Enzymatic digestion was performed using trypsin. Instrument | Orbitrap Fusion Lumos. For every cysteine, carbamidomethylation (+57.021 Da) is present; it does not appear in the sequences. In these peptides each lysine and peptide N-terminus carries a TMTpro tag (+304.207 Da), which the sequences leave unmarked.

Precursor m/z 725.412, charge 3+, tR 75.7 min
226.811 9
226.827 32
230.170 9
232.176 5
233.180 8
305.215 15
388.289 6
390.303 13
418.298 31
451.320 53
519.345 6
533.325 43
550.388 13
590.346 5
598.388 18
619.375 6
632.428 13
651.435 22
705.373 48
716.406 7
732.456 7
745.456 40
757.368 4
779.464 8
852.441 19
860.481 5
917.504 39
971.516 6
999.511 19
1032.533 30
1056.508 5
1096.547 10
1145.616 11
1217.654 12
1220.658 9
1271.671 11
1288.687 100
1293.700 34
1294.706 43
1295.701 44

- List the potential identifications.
  LTLM(ox)SDDLTNVTVK, near certain, 99%

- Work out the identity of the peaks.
  y1 at 451.320, b1 at 418.298, y3 at 651.435, whole tag at 305.215, a1 at 390.303, y2 at 550.388, b3 at 632.428, b7 at 1096.547, b4 at 779.464, b2 at 519.345

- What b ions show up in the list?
  b1, b2, b3, b4 and b7.